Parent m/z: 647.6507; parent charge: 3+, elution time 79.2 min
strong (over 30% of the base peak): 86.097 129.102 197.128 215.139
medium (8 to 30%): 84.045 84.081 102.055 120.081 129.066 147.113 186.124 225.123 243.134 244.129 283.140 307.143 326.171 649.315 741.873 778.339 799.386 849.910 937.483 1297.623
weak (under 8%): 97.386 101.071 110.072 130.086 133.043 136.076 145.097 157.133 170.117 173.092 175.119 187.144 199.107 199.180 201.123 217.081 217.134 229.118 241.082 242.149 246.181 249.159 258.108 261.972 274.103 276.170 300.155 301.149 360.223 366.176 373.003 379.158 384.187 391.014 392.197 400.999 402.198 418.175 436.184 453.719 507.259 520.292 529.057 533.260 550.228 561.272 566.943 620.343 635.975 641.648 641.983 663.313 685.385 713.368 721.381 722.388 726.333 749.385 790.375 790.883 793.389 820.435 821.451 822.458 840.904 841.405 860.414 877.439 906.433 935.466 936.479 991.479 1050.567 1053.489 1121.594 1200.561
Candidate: EITN(deam)GKPFFKDINEC(cam)K, probability 0.99
Formula: C86H133N21O28S | Precursor error: -2.4 ppm | Share of listed intensity explained: 73% | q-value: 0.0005 | Protein's organism: Homo sapiens | Residues the ladder does not order: E1-I2
Annotated peaks: 84.05 immonium E-H2O; 84.08 immonium K-NH3; 86.10 immonium L/I; 102.06 a1; 120.08 immonium F; 129.10 y1-H2O; 130.09 y1-NH3; 133.04 immonium C(cam); 147.11 y1; 186.12 internal GK; 201.12 internal DI-CO; 215.14 a2; 217.08 internal TN(deam); 225.12 b2-H2O; 229.12 internal DI; 243.13 b2; 244.13 internal KD; 274.10 internal TN(deam)G; 276.17 internal FK; 301.15 internal N(deam)GK; 307.14 y2; 326.17 b3-H2O; 392.20 internal PFF; 402.20 internal TN(deam)GK; 418.18 y3-H2O; 436.18 y3; 453.72 y7++; 520.29 internal KPFF; 533.26 y13+++; 550.23 y4; 566.94 y14+++; 641.65 precursor-H2O+++; 641.98 precursor-H2O+++ iso1; 649.32 y10++; 663.31 y5; 713.37 y11++; 741.87 y12++; 778.34 y6; 790.38 y13-H2O++; 790.88 y13-H2O++ iso1; 799.39 y13++; 840.90 y14-H2O++; 841.41 y14-H2O++ iso1; 849.91 y14++; 906.43 y7; 1200.56 y9; 1297.62 y10

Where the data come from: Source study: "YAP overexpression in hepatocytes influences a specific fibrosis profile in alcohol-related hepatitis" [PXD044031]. The sample is from Homo sapiens. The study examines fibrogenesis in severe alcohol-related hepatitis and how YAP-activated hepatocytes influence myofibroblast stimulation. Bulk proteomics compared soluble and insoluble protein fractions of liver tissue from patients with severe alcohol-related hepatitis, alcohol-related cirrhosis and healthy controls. The sample: material: liver tissue; extract: insoluble fraction (RIPA pellet re-extraction). For digestion, trypsin was used. Which instrument and fragmentation? Q Exactive Plus and HCD.